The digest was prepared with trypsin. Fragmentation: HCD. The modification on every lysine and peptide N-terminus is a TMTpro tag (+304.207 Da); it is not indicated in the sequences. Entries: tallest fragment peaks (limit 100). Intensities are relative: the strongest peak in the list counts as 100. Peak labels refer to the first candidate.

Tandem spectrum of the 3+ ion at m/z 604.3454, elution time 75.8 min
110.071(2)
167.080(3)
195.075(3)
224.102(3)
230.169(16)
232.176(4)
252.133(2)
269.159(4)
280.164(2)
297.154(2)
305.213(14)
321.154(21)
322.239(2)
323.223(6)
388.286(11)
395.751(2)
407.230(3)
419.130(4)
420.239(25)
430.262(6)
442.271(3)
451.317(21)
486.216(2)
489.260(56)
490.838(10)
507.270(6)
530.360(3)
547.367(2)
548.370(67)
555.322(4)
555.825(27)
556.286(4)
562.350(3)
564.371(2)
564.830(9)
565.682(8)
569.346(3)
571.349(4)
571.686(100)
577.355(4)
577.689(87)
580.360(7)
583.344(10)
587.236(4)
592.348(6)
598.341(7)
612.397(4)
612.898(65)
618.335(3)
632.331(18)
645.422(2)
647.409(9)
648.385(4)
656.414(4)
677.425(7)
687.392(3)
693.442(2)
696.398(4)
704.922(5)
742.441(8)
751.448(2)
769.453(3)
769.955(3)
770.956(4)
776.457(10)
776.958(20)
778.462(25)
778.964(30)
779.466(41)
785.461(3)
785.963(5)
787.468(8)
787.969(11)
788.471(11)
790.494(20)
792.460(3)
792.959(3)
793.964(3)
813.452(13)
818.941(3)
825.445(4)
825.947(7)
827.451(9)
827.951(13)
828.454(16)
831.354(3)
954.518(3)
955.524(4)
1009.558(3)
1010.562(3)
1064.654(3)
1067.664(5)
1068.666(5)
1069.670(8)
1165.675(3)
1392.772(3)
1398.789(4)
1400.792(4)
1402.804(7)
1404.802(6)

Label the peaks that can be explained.
m/z 451.32: y_1
m/z 548.37: y_2
m/z 490.84: y_3++
m/z 564.37: y_4++
m/z 612.90: y_5++
m/z 696.40: y_6++
m/z 420.24: b_1
m/z 587.24: b_2
m/z 831.35: b_4
m/z 632.33: b_5++
m/z 530.36: y_2-H2O
m/z 647.41: y_6-H3PO4++
m/z 687.39: y_6-H2O++
m/z 489.26: b_2-H3PO4
m/z 1165.68: b_5-H3PO4
m/z 583.34: b_5-H3PO4++
m/z 571.69: precursor-H3PO4+++
m/z 598.34: precursor-H2O+++
m/z 677.43: internal PFK
m/z 305.21: tag ion

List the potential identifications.
DS(ph)PFKPK (prob. 99%)

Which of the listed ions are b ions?
b1, b2, b4 and b5.

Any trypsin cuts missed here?
No, none.

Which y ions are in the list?
y1, y2, y3, y4, y5 and y6.

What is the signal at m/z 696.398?
The signal at m/z 696.398 corresponds to y_6++, namely the last 6 residues (SPFKPK), charge 2+.